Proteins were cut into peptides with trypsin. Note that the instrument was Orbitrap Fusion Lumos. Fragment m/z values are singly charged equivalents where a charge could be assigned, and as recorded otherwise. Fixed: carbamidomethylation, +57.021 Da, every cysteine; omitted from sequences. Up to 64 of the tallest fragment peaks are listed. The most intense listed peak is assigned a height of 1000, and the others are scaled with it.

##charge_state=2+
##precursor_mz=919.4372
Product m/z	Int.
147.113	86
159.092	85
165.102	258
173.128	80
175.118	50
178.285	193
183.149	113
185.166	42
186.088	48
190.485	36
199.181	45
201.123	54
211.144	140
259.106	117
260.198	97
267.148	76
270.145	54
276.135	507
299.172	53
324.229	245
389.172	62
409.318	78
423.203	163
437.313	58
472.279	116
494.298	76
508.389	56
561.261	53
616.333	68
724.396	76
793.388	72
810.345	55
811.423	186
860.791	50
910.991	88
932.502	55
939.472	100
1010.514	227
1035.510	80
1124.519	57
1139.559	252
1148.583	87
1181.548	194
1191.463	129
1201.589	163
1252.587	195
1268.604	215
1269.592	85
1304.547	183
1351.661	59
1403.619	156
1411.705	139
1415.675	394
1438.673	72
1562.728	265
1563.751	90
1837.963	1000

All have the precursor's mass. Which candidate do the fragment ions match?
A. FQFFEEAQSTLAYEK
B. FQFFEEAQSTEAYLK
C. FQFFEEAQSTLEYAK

It's B: FQFFEEAQSTEAYLK. Matches among the b and y ions: 11 for A, 13 for B and 11 for C.

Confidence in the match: 0.99
Peak assignments: 147.113: y1; 260.198: y2; 494.298: y4; 724.396: y6; 811.423: y7; 939.472: y8; 1010.514: y9; 1139.559: y10; 1268.604: y11; 1415.675: y12; 1562.728: y13; 276.135: b2; 423.203: b3; 259.106: b2-NH3; 810.345: b6-H2O